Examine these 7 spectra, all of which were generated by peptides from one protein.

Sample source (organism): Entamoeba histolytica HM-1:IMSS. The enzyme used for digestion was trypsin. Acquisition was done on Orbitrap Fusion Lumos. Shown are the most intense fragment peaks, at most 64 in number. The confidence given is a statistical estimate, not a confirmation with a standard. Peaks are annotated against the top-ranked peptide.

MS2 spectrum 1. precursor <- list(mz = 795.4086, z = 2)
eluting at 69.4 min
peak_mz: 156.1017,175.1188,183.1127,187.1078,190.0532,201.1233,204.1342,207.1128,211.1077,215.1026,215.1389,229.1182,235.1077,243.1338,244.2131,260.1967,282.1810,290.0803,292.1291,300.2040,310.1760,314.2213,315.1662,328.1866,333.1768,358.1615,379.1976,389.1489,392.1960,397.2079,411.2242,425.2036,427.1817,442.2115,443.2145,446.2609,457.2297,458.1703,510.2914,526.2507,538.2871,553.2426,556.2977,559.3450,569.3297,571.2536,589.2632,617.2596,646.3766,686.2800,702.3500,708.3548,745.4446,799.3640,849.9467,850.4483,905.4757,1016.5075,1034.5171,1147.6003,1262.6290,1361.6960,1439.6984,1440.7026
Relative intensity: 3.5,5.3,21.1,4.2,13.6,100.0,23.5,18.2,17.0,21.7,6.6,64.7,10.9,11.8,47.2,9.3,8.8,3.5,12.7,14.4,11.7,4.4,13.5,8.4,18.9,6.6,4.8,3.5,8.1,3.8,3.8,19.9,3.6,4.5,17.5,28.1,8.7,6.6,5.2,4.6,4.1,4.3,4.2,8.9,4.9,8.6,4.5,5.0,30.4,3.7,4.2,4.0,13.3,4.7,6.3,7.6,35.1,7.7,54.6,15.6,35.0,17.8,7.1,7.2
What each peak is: [(187.1078, "y2-NH3"), (201.1233, "a2"), (204.1342, "y2"), (211.1077, "b2-H2O"), (215.1026, "int. VD"), (215.1389, "int. IE-CO"), (229.1182, "b2"), (243.1338, "int. IE"), (290.0803, "int. EC(cam)"), (310.1760, "b3-H2O"), (315.1662, "y3-H2O"), (328.1866, "b3"), (333.1768, "y3"), (358.1615, "int. DIE"), (389.1489, "int. EC(cam)V"), (425.2036, "b4-H2O"), (443.2145, "b4"), (446.2609, "y4"), (457.2297, "int. VDIE"), (538.2871, "b5-H2O"), (556.2977, "b5"), (559.3450, "y5"), (646.3766, "y6"), (745.4446, "y7"), (905.4757, "y8"), (1016.5075, "y9-H2O"), (1034.5171, "y9"), (1147.6003, "y10"), (1262.6290, "y11"), (1361.6960, "y12")]
Peptide call: EVVDIEC(cam)VSIIEGK
Probability: 0.99

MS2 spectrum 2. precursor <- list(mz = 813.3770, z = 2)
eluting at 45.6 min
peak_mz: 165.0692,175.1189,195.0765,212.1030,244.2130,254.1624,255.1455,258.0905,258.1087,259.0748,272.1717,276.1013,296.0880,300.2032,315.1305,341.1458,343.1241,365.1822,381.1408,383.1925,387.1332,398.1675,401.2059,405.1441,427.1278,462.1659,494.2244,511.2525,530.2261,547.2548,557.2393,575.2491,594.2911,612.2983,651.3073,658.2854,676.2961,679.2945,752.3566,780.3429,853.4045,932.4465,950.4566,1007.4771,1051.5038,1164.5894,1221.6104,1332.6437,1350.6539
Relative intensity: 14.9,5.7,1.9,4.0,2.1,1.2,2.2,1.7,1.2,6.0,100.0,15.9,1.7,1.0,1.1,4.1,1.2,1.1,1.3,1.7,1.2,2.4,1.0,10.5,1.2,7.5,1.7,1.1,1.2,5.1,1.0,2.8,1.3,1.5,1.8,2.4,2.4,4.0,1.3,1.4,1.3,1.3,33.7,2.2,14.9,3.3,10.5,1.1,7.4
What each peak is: [(175.1189, "y1"), (212.1030, "b2-CH4SO"), (254.1624, "y2-H2O"), (255.1455, "y2-NH3"), (258.0905, "b2-H2O"), (258.1087, "int. QE"), (259.0748, "b2-NH3"), (272.1717, "y2"), (276.1013, "b2"), (315.1305, "int. QEG"), (341.1458, "b3-CH4SO"), (387.1332, "b3-H2O"), (398.1675, "b4-CH4SO"), (401.2059, "int. EGLT"), (405.1441, "b3"), (462.1659, "b4"), (511.2525, "b5-CH4SO"), (547.2548, "a5"), (557.2393, "b5-H2O"), (575.2491, "b5"), (612.2983, "b6-CH4SO"), (651.3073, "y5"), (658.2854, "b6-H2O"), (676.2961, "b6"), (679.2945, "int. PTTYTD"), (752.3566, "y6"), (853.4045, "y7"), (932.4465, "y8-H2O"), (950.4566, "y8"), (1051.5038, "y9"), (1164.5894, "y10"), (1221.6104, "y11"), (1332.6437, "y12-H2O"), (1350.6539, "y12")]
Peptide call: M(ox)QEGLTPTTYTDPR
Probability: 0.99

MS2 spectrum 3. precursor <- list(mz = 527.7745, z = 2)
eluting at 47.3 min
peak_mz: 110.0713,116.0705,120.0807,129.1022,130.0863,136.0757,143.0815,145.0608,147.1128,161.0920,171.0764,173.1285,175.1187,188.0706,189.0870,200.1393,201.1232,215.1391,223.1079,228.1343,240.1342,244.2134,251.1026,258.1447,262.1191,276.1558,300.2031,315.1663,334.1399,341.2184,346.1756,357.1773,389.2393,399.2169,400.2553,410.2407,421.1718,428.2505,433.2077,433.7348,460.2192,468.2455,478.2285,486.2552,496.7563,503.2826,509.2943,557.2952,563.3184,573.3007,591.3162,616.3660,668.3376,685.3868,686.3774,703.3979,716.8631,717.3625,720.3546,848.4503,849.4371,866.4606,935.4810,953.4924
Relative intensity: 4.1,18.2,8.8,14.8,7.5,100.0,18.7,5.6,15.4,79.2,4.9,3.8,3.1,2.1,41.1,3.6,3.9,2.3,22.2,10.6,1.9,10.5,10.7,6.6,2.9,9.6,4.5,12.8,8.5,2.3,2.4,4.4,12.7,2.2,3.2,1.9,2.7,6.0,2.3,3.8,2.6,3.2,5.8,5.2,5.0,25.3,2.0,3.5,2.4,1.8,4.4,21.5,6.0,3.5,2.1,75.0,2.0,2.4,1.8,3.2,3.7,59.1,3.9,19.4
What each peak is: [(129.1022, "y1-H2O"), (130.0863, "y1-NH3"), (136.0757, "immonium Y"), (147.1128, "y1"), (161.0920, "a2"), (171.0764, "b2-H2O"), (173.1285, "int. SI-CO"), (189.0870, "b2"), (200.1393, "int. IN-CO"), (201.1232, "int. SI"), (223.1079, "int. SY-CO"), (228.1343, "int. IN"), (251.1026, "int. SY"), (258.1447, "y2-H2O"), (276.1558, "y2"), (315.1663, "int. SIN"), (334.1399, "b3-H2O"), (341.2184, "int. INL"), (357.1773, "int. NLE"), (389.2393, "y3"), (421.1718, "b4-H2O"), (428.2505, "int. SINL"), (433.7348, "y7 2+"), (468.2455, "y8-H2O 2+"), (478.2285, "int. YSIN"), (486.2552, "y4-NH3"), (503.2826, "y4"), (616.3660, "y5"), (685.3868, "y6-H2O"), (686.3774, "y6-NH3"), (703.3979, "y6"), (848.4503, "y7-H2O"), (849.4371, "y7-NH3"), (866.4606, "y7"), (935.4810, "y8-H2O"), (953.4924, "y8")]
Peptide call: TSYSINLEK
Probability: 0.99

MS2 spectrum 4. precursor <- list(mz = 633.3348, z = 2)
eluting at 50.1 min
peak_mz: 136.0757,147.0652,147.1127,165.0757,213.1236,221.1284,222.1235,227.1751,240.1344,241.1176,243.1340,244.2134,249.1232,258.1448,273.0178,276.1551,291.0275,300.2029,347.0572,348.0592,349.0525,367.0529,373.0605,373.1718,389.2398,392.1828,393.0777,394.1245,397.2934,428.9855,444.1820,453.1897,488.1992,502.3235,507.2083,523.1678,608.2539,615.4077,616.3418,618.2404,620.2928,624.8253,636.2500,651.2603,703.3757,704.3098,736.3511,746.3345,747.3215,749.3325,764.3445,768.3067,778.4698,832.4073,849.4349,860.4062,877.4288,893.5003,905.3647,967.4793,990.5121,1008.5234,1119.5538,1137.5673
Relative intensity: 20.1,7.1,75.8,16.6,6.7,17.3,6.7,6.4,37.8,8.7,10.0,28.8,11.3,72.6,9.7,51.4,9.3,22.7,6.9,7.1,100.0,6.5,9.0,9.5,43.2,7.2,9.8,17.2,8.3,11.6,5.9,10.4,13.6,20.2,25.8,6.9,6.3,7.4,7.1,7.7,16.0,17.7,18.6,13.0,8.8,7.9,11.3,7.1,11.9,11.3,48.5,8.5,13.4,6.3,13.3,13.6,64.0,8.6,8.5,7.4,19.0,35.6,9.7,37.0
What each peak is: [(136.0757, "immonium Y"), (147.1127, "y1"), (227.1751, "int. LI"), (240.1344, "b2-H2O"), (241.1176, "b2-NH3"), (243.1340, "int. IE"), (258.1448, "b2"), (276.1551, "y2"), (373.1718, "b3"), (389.2398, "y3"), (392.1828, "int. DYL"), (394.1245, "int. DDY"), (488.1992, "b4"), (502.3235, "y4"), (507.2083, "int. DDYL"), (523.1678, "int. EDDY"), (615.4077, "y5"), (624.8253, "precursor-NH3 2+"), (651.2603, "b5"), (736.3511, "a6"), (746.3345, "b6-H2O"), (747.3215, "b6-NH3"), (764.3445, "b6"), (778.4698, "y6"), (849.4349, "a7"), (860.4062, "b7-NH3"), (877.4288, "b7"), (893.5003, "y7"), (990.5121, "b8"), (1008.5234, "y8"), (1119.5538, "b9"), (1137.5673, "y9")]
Peptide call: KEDDYLIIEK
Probability: 0.99

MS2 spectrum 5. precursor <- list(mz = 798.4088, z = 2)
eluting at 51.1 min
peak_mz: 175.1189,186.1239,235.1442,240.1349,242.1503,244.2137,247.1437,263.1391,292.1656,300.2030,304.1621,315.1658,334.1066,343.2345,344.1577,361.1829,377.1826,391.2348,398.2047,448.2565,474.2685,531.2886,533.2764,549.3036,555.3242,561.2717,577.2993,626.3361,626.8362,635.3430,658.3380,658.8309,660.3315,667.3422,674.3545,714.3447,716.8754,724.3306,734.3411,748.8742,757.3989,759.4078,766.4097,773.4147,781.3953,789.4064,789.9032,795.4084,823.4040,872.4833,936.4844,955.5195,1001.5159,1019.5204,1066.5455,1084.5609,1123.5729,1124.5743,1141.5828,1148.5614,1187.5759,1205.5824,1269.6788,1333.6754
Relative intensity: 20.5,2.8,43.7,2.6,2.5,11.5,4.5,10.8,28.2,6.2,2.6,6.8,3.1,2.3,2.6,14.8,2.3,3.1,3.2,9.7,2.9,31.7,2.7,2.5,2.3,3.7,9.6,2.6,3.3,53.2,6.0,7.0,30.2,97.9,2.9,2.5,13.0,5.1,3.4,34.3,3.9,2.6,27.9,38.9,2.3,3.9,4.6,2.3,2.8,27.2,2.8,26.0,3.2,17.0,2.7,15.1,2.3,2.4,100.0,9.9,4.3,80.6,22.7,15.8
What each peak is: [(175.1189, "y1"), (186.1239, "int. KG"), (235.1442, "a2"), (263.1391, "b2"), (292.1656, "int. YK"), (304.1621, "y2"), (315.1658, "int. KGE"), (334.1066, "int. GEM(ox)"), (344.1577, "y3-NH3"), (361.1829, "y3"), (391.2348, "b3"), (448.2565, "b4"), (474.2685, "y4"), (531.2886, "y5"), (549.3036, "a5"), (577.2993, "b5"), (635.3430, "y12-CH4SO 2+"), (658.3380, "y12-H2O 2+"), (658.8309, "y12-NH3 2+"), (660.3315, "y6"), (667.3422, "y12 2+"), (716.8754, "y13-CH4SO 2+"), (724.3306, "b6"), (748.8742, "y13 2+"), (759.4078, "b7-CH4SO"), (766.4097, "precursor-CH4SO 2+"), (773.4147, "y7"), (789.4064, "precursor-H2O 2+"), (789.9032, "precursor-H2O 2+ M+1"), (795.4084, "a7"), (823.4040, "b7"), (872.4833, "y8"), (936.4844, "b8"), (955.5195, "y9-CH4SO"), (1001.5159, "y9-H2O"), (1019.5204, "y9"), (1084.5609, "y10-CH4SO"), (1141.5828, "y11-CH4SO"), (1148.5614, "y10"), (1187.5759, "y11-H2O"), (1205.5824, "y11"), (1269.6788, "y12-CH4SO"), (1333.6754, "y12")]
Peptide call: VYKGEM(ox)VLEGIGER
Probability: 0.99

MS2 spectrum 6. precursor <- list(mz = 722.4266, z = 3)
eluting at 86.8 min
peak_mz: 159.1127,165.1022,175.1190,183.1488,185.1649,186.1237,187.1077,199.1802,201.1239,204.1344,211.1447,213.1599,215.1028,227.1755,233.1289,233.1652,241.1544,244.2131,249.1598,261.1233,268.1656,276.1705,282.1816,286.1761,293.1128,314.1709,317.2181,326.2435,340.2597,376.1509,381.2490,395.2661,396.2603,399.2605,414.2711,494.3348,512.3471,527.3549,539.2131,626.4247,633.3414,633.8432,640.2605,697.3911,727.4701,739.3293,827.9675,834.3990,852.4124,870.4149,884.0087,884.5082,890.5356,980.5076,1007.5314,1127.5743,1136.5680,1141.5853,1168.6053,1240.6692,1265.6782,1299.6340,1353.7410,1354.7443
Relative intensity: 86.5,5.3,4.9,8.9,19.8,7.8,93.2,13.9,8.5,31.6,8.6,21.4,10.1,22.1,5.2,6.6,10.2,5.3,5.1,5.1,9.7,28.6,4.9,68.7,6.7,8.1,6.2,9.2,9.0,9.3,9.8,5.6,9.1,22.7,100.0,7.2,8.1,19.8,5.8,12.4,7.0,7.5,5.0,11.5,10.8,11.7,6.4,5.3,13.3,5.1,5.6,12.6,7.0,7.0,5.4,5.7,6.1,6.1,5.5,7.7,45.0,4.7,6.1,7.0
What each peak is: [(159.1127, "y3 2+"), (183.1488, "int. IP-CO"), (185.1649, "int. VL-CO"), (186.1237, "y2-H2O"), (187.1077, "b2"), (199.1802, "int. LL-CO"), (201.1239, "int. TV"), (204.1344, "y2"), (211.1447, "int. IP"), (213.1599, "int. VL"), (227.1755, "int. LL"), (233.1289, "int. PY-CO"), (261.1233, "int. PY"), (268.1656, "b3-H2O"), (276.1705, "int. FK"), (286.1761, "b3"), (317.2181, "y3"), (326.2435, "int. VLL"), (340.2597, "int. LLL"), (376.1509, "int. PYD"), (381.2490, "b4-H2O"), (396.2603, "y4-H2O"), (399.2605, "b4"), (414.2711, "y4"), (494.3348, "b5-H2O"), (512.3471, "b5"), (527.3549, "y5"), (539.2131, "int. PYDY"), (626.4247, "y6"), (633.3414, "y11 2+"), (633.8432, "y11 2+ M+1"), (640.2605, "int. PYDYT"), (697.3911, "y12 2+"), (727.4701, "y7"), (739.3293, "int. PYDYTV"), (884.0087, "y15 2+"), (890.5356, "y8"), (1265.6782, "y11")]
Peptide call: SVVLLLFKPYDYTVIPLGK
Probability: 0.99

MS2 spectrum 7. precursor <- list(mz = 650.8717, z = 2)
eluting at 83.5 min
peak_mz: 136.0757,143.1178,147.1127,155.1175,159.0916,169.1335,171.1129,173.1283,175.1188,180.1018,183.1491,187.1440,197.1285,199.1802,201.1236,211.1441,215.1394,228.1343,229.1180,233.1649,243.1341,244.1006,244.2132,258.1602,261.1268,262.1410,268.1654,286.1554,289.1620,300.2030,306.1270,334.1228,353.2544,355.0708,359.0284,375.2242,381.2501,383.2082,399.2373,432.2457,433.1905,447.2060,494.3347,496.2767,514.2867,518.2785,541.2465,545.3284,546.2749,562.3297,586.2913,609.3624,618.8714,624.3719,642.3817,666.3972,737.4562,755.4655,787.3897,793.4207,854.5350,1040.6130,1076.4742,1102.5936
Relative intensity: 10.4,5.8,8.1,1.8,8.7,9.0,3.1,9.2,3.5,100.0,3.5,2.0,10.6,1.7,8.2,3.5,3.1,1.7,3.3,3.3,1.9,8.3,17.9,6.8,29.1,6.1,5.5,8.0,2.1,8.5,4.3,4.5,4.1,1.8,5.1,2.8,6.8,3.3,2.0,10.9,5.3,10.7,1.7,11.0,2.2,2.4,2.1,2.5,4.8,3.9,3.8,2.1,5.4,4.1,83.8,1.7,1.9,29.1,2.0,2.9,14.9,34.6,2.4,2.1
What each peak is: [(143.1178, "int. LG-CO"), (147.1127, "y1"), (159.0916, "immonium W"), (171.1129, "int. LG"), (183.1491, "int. IP-CO"), (197.1285, "b2-CH4SO"), (201.1236, "int. LD-CO"), (211.1441, "int. IP"), (229.1180, "int. LD"), (258.1602, "int. WV-CO"), (261.1268, "b2"), (262.1410, "y2"), (268.1654, "int. PLG"), (286.1554, "int. WV"), (306.1270, "int. M(ox)W-CO"), (334.1228, "int. M(ox)W"), (375.2242, "y3"), (381.2501, "int. IPLG"), (383.2082, "b3-CH4SO"), (399.2373, "int. WVI"), (432.2457, "y4"), (433.1905, "int. M(ox)WV"), (447.2060, "b3"), (496.2767, "int. PLGLD"), (518.2785, "a4"), (545.3284, "y5"), (546.2749, "b4"), (618.8714, "precursor-CH4SO 2+"), (624.3719, "y6-H2O"), (642.3817, "y6"), (737.4562, "y7-H2O"), (755.4655, "y7"), (854.5350, "y8"), (1040.6130, "y9")]
Peptide call: LM(ox)WVIPLGLDK
Probability: 0.99

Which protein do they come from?
Cleavage and polyadenylation specificity factor subunit, putative (EHI_106110, C4M386).

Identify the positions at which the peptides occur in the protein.
MQEGLTPTTYTDPR (110-123), LMWVIPLGLDK (141-151), TSYSINLEK (152-160), KEDDYLIIEK (519-528), VYKGEMVLEGIGER (579-592), EVVDIECVSIIEGK (606-619), SVVLLLFKPYDYTVIPLGK (950-968).

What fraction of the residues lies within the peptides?
The peptides cover 91 of the 1150 residues, i.e. 8%.